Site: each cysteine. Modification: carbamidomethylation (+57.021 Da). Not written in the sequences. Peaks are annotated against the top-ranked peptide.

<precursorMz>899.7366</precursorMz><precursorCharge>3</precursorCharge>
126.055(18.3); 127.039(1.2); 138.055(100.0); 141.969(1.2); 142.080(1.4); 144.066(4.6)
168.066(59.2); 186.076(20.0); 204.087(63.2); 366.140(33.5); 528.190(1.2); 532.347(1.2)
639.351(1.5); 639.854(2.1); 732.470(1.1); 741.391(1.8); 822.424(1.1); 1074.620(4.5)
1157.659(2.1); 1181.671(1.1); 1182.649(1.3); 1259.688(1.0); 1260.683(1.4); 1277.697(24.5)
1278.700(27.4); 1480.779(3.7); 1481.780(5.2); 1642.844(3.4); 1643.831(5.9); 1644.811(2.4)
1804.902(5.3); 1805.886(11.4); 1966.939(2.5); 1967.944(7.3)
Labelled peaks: y5 at 532.347; y7 at 732.470; ox HexNAc fragment at 138.055; ox HexNAc fragment at 144.066; ox HexNAc-2H2O at 168.066; ox HexNAc-H2O at 186.076; ox HexNAc at 204.087; ox HexHexNAc at 366.140; ox Hex2HexNAc at 528.190; Y1^2+ at 639.351; Y0 at 1074.620; Y1 at 1277.697; Y2 at 1480.779; Y3 at 1642.844; Y4 at 1804.902; Y5 at 1966.939; Y1^2+ 13C at 639.854; Y1 13C at 1278.700; Y2 13C at 1481.780
Peptide call: LN[Glycan:HexNAc4Hex5]DTVGVTKK (prob. 90%)
Molecular formula: C108H185N17O61
Calculated mass: 2696.1897 Da
Error: -0.6 ppm
Explained intensity: 86%
From protein: Laminin subunit alpha-3 (LAMA3, Q16787)
Taxon: Homo sapiens
Order not fixed by the main ion series: L1-D3, T4-V5, G6-K10

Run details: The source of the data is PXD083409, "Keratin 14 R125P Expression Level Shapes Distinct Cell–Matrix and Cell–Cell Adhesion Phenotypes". Sample source (organism): Homo sapiens. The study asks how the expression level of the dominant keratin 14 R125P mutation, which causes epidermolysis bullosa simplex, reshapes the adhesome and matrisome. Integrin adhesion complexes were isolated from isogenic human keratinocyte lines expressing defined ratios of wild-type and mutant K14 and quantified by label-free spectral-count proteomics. Digested with trypsin. The mass spectrometer was Q Exactive HF.